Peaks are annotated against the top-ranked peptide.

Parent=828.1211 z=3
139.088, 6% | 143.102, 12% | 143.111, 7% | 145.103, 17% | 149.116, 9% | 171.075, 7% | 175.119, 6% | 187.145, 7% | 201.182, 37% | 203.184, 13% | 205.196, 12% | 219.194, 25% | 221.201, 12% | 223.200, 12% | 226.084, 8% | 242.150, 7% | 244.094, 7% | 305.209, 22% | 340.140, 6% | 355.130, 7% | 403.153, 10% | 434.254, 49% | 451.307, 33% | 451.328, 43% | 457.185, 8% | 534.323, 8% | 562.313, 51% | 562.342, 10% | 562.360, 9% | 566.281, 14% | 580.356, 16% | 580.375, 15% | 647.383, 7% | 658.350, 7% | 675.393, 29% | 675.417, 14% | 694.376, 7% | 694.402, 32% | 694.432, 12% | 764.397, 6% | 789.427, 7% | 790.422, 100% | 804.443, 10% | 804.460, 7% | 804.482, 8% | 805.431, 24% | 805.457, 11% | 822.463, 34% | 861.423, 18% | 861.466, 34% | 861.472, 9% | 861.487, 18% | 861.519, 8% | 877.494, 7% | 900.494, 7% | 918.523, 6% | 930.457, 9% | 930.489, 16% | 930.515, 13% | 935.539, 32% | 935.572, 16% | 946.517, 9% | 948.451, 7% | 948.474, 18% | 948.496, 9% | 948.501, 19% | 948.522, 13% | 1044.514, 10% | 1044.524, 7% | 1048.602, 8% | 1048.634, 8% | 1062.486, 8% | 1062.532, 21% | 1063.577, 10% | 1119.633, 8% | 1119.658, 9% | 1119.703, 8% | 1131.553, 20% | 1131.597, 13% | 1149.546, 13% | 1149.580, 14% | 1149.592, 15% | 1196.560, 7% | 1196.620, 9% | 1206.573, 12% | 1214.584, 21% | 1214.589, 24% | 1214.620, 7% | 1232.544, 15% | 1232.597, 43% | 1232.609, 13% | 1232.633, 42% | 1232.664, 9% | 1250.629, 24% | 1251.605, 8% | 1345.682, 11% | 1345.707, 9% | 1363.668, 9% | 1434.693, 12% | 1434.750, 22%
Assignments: 580.356 (y2); 694.402 (y3); 822.463 (y4); 935.539 (y5); 1048.634 (y6); 1119.658 (y7); 434.254 (b1); 562.313 (b2); 675.393 (b3); 790.422 (b4); 861.466 (b5); 948.496 (b6); 1062.532 (b7); 1149.580 (b8); 1250.629 (b9); 1434.750 (b11); 562.342 (y2-H2O); 804.460 (y4-H2O); 805.431 (y4-NH3); 918.523 (y5-NH3); 930.489 (b6-H2O); 1044.524 (b7-H2O); 1131.553 (b8-H2O); 1232.609 (b9-H2O); 1345.682 (b10-H2O); 534.323 (a2); 305.209 (whole tag)
Sequences that fit:
1) [+304.2054]-EQLDASNSTIAILQNEK[+304.2054] [high]
Precursor error: -4.9 ppm
Protein match: General vesicular transport factor p115 (USO1, A0ABI7X9N0)
Species: Felis catus

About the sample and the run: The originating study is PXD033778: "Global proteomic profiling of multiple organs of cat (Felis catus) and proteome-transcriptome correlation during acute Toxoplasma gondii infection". The sample comes from Felis catus. Conditions of this sample: time: 7 days post-infection. Digestion: trypsin. Instrument | TripleTOF 5600.